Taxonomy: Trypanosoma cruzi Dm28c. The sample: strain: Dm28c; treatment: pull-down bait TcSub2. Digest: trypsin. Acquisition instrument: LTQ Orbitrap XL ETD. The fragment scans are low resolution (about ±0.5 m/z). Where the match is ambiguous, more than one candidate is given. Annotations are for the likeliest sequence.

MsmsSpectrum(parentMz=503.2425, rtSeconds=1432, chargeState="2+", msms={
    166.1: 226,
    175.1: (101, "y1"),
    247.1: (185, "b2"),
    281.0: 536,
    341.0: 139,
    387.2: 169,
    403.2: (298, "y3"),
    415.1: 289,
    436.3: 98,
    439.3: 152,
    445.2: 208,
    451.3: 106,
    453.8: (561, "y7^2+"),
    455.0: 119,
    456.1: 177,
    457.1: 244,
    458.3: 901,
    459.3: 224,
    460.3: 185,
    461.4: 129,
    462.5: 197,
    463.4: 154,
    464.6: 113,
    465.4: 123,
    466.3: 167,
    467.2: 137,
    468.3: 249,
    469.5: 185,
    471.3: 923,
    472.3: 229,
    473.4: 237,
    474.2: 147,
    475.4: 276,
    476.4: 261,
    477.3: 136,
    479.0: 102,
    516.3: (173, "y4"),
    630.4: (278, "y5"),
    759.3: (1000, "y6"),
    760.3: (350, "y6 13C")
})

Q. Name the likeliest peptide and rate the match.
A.
#1 VM(ox)ENLNNR | firm, 99%

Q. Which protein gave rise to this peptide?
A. RRM domain-containing protein (TCDM_04390, V5B118), residues 97 to 104.